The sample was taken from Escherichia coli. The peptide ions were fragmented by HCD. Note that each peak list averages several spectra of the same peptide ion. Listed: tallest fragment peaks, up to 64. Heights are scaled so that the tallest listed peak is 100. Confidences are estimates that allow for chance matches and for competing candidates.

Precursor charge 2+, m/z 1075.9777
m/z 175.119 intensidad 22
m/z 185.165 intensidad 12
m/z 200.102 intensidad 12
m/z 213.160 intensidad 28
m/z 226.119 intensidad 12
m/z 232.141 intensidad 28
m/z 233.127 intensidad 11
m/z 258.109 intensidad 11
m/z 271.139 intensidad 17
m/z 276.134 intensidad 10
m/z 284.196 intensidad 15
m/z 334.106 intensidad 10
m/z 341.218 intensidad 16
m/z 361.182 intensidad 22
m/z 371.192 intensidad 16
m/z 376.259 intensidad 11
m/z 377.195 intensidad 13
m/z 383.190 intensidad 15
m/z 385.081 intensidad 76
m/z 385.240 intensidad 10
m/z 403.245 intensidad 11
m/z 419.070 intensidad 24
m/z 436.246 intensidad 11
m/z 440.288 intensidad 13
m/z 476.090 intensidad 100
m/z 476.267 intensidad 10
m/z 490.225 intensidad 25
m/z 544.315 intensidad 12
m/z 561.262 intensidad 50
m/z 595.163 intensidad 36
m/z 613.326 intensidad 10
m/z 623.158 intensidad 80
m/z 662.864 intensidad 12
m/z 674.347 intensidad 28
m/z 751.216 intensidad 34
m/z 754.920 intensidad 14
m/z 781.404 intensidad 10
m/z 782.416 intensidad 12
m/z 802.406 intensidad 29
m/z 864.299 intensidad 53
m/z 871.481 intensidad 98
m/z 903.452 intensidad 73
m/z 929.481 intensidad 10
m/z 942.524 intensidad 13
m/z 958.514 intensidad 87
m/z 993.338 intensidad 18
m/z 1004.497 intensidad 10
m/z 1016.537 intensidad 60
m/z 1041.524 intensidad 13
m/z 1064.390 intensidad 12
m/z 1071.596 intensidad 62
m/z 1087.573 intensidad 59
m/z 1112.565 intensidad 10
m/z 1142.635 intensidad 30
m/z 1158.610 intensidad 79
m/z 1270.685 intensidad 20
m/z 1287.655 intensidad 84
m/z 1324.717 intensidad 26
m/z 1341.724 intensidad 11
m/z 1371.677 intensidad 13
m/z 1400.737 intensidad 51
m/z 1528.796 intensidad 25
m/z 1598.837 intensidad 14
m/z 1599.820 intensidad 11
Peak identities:
175.12	y1
232.14	y2
361.18	y3
490.23	y4
561.26	y5
674.35	y6
802.41	y7
903.45	y8
1016.54	y9
1087.57	y10
1158.61	y11
1287.66	y12
1400.74	y13
1528.80	y14
419.07	b3
476.09	b4
623.16	b5
751.22	b6
864.30	b7
993.34	b8
1064.39	b9
595.16	a5
276.13	internal FQ
371.19	internal QLE
Candidate: C[Carbamidomethyl]DC[Pyro-carbamidomethyl]GFQLEAALTQIAEEGR (prob. 0.99)
Theoretical neutral mass: 2149.9409 Da
Explained intensity: 56%
From protein: GTP cyclohydrolase-2 (ribA, P0A7I7)
Residues: 65-83
Species: Escherichia coli
Order not shown by the fragments: C1-C3